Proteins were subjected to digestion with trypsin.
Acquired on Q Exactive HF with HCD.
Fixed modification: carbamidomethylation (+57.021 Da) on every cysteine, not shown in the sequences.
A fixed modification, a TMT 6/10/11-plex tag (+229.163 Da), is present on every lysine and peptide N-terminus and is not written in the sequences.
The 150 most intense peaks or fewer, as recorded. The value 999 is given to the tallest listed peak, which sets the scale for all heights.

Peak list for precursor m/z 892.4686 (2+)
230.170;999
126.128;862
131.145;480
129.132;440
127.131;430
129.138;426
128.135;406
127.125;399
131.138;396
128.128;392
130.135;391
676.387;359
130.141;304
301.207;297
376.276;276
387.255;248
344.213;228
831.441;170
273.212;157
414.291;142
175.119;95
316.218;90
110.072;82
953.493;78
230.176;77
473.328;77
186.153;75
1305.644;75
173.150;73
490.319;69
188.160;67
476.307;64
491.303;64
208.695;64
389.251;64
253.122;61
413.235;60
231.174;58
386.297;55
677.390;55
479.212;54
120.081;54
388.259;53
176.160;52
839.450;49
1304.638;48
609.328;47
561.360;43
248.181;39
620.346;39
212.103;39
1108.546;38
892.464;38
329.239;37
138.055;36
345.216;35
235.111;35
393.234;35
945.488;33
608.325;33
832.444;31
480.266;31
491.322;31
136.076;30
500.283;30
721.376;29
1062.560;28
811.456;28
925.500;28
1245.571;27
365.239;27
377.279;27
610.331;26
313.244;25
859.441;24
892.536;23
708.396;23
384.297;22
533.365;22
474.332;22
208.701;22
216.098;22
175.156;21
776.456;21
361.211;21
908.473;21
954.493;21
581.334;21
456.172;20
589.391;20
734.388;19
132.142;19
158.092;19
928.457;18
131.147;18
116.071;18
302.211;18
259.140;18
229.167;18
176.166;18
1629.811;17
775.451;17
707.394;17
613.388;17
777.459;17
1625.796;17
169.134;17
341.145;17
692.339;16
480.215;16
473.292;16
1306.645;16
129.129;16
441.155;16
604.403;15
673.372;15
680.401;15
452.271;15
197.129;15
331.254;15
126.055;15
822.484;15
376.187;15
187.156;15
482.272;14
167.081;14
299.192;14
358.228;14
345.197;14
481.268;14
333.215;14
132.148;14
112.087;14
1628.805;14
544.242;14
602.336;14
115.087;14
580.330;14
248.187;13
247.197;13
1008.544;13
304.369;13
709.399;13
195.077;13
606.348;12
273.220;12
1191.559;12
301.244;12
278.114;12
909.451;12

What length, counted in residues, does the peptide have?
Peptide length = 11 residues.

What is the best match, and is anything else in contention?
ALFDYNPNEDK (prob. 0.99)

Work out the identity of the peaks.
120.081 [imm(F)], 126.128 [reporter], 127.125 [reporter], 127.131 [reporter], 128.128 [reporter], 128.135 [reporter], 129.129 [reporter], 129.132 [reporter], 129.138 [reporter], 130.135 [reporter], 130.141 [reporter], 131.138 [reporter], 131.145 [reporter], 131.147 [reporter], 132.142 [reporter isotope], 132.148 [reporter isotope], 136.076 [imm(Y)], 230.170 [intact tag], 231.174 [intact tag isotope], 273.212 [a1], 301.207 [b1], 302.211 [b1 isotope], 341.145 [internal PNE], 376.187 [internal LFD], 376.276 [y1], 377.279 [y1 isotope], 386.297 [a2], 414.291 [b2], 456.172 [internal PNED], 473.292 [y2-H2O], 491.303 [y2], 533.365 [a3], 561.360 [b3], 602.336 [y3-H2O], 620.346 [y3], 676.387 [b4], 677.390 [b4 isotope], 734.388 [y4], 811.456 [a5], 831.441 [y5], 832.444 [y5 isotope], 839.450 [b5], 892.464 [precursor 2+], 925.500 [a6], 928.457 [y6-NH3], 945.488 [y6], 953.493 [b6], 954.493 [b6 isotope], 1108.546 [y7]